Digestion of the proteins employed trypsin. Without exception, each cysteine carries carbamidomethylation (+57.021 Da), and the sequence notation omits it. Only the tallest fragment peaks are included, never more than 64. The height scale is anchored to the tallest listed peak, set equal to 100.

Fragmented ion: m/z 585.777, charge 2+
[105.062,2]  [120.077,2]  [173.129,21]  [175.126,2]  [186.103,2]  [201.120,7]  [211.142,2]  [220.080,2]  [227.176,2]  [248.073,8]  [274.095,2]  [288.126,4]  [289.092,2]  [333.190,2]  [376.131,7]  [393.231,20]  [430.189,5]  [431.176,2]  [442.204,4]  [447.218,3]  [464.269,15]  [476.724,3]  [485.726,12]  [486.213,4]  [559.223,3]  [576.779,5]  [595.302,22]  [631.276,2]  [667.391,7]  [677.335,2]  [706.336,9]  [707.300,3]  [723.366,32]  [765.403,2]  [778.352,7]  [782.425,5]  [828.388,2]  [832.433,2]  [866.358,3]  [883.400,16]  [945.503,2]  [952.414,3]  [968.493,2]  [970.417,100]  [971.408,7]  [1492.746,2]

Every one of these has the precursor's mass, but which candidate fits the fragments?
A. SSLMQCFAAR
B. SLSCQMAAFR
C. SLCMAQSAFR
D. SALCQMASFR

B
Per candidate, the matched b and y ions number 5 for A, 12 for B, 6 for C and 1 for D.

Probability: 99%
Assigned peaks: 173.129 [a2], 175.126 [y1], 201.120 [b2], 220.080 [int SC-CO], 248.073 [int SC], 376.131 [int SCQ], 393.231 [y3], 430.189 [b4-H2O], 442.204 [y7++], 447.218 [y4-NH3], 464.269 [y4], 476.724 [y8-H2O++], 485.726 [y8++], 559.223 [b5-NH3], 576.779 [prec-H2O++], 595.302 [y5], 706.336 [y6-NH3], 707.300 [b6], 723.366 [y6], 778.352 [b7], 866.358 [y7-NH3], 883.400 [y7], 952.414 [y8-H2O], 970.417 [y8], 971.408 [y8 M+1]